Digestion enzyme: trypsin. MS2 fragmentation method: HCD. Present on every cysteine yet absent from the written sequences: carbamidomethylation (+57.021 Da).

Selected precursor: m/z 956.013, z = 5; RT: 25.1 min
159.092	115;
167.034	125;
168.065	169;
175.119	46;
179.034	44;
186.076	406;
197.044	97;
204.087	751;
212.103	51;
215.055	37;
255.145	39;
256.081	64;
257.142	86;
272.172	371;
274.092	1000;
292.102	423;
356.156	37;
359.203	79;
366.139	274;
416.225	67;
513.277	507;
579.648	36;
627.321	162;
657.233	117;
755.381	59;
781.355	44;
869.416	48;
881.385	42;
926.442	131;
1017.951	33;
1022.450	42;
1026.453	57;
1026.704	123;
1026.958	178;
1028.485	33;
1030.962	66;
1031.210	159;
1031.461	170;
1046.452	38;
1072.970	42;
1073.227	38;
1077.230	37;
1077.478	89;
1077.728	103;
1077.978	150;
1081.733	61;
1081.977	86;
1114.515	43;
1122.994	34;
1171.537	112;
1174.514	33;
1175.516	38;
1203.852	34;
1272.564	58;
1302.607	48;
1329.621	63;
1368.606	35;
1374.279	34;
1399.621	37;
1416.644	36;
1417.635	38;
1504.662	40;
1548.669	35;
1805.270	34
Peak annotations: -
Peptide call: no reliable match